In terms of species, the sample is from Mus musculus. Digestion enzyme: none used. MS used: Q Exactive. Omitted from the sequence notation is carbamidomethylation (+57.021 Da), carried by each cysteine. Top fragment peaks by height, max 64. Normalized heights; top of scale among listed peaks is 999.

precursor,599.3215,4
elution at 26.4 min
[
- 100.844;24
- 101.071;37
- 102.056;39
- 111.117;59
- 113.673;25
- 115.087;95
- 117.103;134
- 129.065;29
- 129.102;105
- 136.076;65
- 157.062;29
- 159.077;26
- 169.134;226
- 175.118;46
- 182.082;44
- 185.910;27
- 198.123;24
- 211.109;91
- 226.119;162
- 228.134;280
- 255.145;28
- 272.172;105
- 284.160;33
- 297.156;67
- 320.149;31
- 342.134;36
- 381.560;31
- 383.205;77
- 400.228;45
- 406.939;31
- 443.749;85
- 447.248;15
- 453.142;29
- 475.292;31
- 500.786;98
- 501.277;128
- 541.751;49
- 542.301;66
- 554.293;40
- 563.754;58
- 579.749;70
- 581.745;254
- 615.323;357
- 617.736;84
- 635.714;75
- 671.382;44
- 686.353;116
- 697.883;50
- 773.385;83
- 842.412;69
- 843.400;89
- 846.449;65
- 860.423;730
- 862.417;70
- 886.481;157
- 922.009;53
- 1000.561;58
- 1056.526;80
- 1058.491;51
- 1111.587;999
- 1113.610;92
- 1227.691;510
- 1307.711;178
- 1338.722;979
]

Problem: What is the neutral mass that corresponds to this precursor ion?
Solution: A neutral mass of 2393.257 Da follows from (m/z − 1.00728) × 4.

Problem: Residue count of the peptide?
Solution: The peptide has 22 residues.

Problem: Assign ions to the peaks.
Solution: 101.071 = imm(Q), 159.077 = int(SA), 175.118 = y1, 198.123 = int(QP-CO), 211.109 = b2-NH3, 226.119 = int(QP), 228.134 = b2, 255.145 = y2-NH3, 272.172 = y2, 284.160 = int(PVS), 297.156 = int(PQA), 383.205 = y3-NH3, 400.228 = y3, 443.749 = b8²⁺, 501.277 = y4, 615.323 = y5, 686.353 = y6, 773.385 = y7, 842.412 = y8-H2O, 843.400 = y8-NH3, 846.449 = b16-NH3²⁺, 860.423 = y8, 886.481 = b8, 1056.526 = y10, 1113.610 = b10, 1338.722 = b12

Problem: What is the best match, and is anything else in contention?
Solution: VQPQAKPHVQPQPVSSANTQPR
How sure: 0.99

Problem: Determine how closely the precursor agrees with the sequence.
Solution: The theoretical m/z is 599.3214, which gives an error of +0.2 ppm.

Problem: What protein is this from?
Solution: Zyxin (Zyx, Q62523), residues 223 to 244.

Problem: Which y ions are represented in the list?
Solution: y1, y2, y3, y4, y5, y6, y7, y8 and y10.